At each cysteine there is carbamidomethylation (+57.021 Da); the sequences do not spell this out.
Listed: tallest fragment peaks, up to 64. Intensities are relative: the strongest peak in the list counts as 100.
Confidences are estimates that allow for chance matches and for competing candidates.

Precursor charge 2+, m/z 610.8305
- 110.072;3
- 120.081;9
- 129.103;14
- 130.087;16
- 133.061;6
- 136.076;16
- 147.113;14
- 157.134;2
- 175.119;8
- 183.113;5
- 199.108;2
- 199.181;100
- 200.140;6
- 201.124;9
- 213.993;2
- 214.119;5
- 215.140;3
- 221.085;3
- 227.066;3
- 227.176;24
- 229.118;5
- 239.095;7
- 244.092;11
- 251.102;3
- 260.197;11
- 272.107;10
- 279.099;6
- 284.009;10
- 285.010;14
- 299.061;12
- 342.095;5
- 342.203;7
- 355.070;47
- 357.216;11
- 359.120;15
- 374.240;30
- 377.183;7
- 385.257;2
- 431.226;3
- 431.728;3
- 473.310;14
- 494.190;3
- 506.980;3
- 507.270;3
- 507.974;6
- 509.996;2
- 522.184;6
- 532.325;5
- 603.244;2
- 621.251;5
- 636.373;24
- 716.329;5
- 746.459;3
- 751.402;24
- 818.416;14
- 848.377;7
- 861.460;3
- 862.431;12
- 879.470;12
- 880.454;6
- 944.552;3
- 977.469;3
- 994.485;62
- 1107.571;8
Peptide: LLDQDYVNLK
Assignment confidence: almost certain
Elemental formula: C55H89N13O18 | Precursor mass error: +1.3 ppm | Source protein: Cyclin-L2 (CCNL2, Q96S94) | Residues: 164-173 | Species: Homo sapiens | Precursor neutral mass: 1219.646 Da | Order not fixed by the main ion series: none
Peaks accounted for:
| m/z | ion |
|---|---|
| 129.103 | y1-H2O |
| 130.087 | y1-NH3 |
| 136.076 | imm. Y |
| 147.113 | y1 |
| 199.181 | a2 |
| 201.124 | int(LD-CO) |
| 214.119 | int(VN) |
| 227.176 | b2 |
| 229.118 | int(LD) |
| 244.092 | int(DQ) |
| 251.102 | int(DY-CO) |
| 260.197 | y2 |
| 279.099 | int(DY) |
| 342.203 | b3 |
| 357.216 | y3-NH3 |
| 359.120 | int(DQD) |
| 374.240 | y3 |
| 377.183 | int(YVN) |
| 431.226 | y7-H2O++ |
| 431.728 | y7-H2O++ isotope |
| 473.310 | y4 |
| 522.184 | int(DQDY) |
| 636.373 | y5 |
| 751.402 | y6 |
| 862.431 | y7-NH3 |
| 994.485 | y8 |
| 1107.571 | y9 |

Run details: Derived from Homo sapiens. Fragmentation | HCD.